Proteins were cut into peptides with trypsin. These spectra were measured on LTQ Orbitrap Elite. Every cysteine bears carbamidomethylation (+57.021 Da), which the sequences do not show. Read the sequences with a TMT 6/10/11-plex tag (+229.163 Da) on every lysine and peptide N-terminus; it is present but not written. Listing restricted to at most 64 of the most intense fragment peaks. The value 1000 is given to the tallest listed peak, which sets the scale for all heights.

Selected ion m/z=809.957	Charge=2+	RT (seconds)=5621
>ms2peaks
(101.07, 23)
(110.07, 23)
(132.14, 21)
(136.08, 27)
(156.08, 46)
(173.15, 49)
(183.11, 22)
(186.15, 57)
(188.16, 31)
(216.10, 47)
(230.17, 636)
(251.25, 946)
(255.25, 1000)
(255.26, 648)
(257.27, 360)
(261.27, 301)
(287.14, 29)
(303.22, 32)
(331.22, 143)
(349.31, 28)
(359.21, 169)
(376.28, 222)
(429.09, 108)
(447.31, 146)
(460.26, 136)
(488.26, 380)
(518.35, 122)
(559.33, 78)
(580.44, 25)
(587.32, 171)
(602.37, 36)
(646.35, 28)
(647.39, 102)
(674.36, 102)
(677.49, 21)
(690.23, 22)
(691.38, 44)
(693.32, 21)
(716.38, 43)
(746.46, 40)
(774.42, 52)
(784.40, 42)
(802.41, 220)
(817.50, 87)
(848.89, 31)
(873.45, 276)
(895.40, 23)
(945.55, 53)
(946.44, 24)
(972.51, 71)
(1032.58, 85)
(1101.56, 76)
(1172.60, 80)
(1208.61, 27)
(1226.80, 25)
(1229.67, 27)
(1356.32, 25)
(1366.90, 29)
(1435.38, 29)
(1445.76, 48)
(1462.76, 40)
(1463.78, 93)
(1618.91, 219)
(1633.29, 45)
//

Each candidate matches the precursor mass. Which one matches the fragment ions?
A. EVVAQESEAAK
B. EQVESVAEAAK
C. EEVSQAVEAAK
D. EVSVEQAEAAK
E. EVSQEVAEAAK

Best fit: C

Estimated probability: 99%
Identified fragments: 376.28 y1+ +K; 447.31 y2+ +A; 518.35 y3+ +A; 647.39 y4+ +E; 746.46 y5+ +V; 817.50 y6+ +A; 945.55 y7+ +Q; 1032.58 y8+ +S; 359.21 b1+ +E; 488.26 b2+ +E; 587.32 b3+ +V; 674.36 b4+ +S; 802.41 b5+ +Q; 873.45 b6+ +A; 972.51 b7+ +V; 1101.56 b8+ +E; 1172.60 b9+ +A; 784.40 b5-H2O+; 331.22 a1+; 460.26 a2+; 559.33 a3+; 774.42 a5+; 1618.91 parent+; 287.14 internal-SQA; 101.07 Imm-Q; 230.17 cleaved tag